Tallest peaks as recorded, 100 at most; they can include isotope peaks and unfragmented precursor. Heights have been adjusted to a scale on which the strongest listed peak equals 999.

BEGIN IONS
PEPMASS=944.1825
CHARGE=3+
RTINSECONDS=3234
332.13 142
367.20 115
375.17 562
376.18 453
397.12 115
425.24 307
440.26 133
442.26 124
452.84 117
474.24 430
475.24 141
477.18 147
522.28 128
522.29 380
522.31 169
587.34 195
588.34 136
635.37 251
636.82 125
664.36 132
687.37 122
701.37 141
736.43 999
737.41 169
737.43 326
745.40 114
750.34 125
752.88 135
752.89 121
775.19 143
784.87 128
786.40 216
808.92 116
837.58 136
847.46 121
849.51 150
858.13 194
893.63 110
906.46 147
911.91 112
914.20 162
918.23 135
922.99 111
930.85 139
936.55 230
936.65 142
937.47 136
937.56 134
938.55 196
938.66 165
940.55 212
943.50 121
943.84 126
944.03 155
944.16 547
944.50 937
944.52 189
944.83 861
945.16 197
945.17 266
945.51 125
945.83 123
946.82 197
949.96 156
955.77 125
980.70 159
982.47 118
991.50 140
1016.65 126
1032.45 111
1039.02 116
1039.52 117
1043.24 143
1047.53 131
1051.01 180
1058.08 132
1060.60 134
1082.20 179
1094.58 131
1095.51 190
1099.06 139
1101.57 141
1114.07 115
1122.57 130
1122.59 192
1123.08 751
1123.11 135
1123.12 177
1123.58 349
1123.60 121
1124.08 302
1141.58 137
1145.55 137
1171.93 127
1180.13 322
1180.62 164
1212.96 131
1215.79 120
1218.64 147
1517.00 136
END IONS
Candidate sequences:
#1 IFNVLGESVDKMGLIDYSITLPIHR, 0.90
Mods: none
Calculated monoisotopic mass: 2829.5099 Da
Share of listed intensity explained: 27%
Protein: ATP synthase subunit beta, chloroplastic (atpB, P31476)
Location: 99-123
Observed mass: 2829.526 Da
Order taken from the database: I1-N3, G6-L14, D16-Y17, I23-R25
What each peak is:
425.24,y3
522.29,y4
635.37,y5
736.43,y6
849.51,y7
936.55,y8
664.36,y11++
1123.08,y20++
375.17,b3
474.24,b4
587.34,b5
752.88,b14++
808.92,b15++
991.50,b18++
1099.06,b20++
745.40,a7
475.24,b4 M+1
737.41,y6 M+1

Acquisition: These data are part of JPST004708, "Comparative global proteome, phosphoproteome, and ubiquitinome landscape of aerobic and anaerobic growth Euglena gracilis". The sample was obtained from Euglena gracilis. Sample conditions: strain: NIES-48; material: cells; treatment: aerobic; medium: nitrogen-free modified Cramer-Myers medium pH 3.5; extract: K-epsilon-GG ubiquitin remnant peptide enrichment; method: timsTOF HT, 60 min gradient, DDA. Enzyme: trypsin. Low-resolution MS/MS; allow 0.5 m/z on fragment masses.